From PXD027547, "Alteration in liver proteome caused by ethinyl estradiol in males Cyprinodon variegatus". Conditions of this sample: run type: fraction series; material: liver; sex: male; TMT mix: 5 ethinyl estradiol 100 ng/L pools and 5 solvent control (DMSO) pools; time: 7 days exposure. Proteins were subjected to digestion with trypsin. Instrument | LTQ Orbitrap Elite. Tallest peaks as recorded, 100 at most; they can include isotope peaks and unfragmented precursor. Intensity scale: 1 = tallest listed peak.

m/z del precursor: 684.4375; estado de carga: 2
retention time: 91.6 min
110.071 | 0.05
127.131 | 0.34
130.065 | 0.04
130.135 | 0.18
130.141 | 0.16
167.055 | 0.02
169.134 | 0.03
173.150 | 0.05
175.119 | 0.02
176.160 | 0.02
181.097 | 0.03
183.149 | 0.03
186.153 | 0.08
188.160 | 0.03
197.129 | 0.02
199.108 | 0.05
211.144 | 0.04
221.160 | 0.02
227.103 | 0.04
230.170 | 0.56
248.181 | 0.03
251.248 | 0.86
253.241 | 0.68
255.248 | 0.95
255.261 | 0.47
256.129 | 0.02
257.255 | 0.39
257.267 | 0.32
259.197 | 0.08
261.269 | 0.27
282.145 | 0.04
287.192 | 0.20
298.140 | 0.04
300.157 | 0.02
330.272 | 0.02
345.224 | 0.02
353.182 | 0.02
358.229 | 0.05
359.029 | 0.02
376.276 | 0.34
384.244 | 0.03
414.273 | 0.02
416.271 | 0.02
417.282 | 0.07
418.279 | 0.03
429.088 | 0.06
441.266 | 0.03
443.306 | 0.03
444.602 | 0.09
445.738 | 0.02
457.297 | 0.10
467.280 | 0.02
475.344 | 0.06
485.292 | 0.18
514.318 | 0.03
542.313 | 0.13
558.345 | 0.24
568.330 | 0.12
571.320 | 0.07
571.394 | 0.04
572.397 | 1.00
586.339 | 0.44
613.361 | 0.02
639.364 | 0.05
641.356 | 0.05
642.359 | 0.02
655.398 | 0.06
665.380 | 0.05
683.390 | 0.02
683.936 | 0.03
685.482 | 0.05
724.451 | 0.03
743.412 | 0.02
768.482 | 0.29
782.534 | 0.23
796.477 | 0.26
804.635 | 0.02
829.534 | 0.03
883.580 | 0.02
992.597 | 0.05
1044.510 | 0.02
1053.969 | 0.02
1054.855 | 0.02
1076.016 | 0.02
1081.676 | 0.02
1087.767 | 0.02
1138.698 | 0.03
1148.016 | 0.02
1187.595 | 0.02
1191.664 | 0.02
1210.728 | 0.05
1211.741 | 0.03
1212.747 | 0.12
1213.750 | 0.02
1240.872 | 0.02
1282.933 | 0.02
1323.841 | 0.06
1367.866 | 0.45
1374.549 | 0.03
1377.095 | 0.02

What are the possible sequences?
1. (+229.16)-GPTTPIPVK(+229.16) | 99%

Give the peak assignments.
127.131: reporter ion
130.135: reporter ion
130.141: reporter ion
230.170: cleaved tag
259.197: a1
282.145: PTT-H2O internal
287.192: b1
300.157: PTT internal
376.276: y1
384.244: b2
457.297: a3
467.280: b3-H2O
475.344: y2
485.292: b3
558.345: a4
568.330: b4-H2O
572.397: y3
586.339: b4
665.380: b5-H2O
768.482: a6
782.534: y5
796.477: b6
883.580: y6
992.597: b8
1081.676: y8
1367.866: parent

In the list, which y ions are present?
y1, y2, y3, y5, y6 and y8.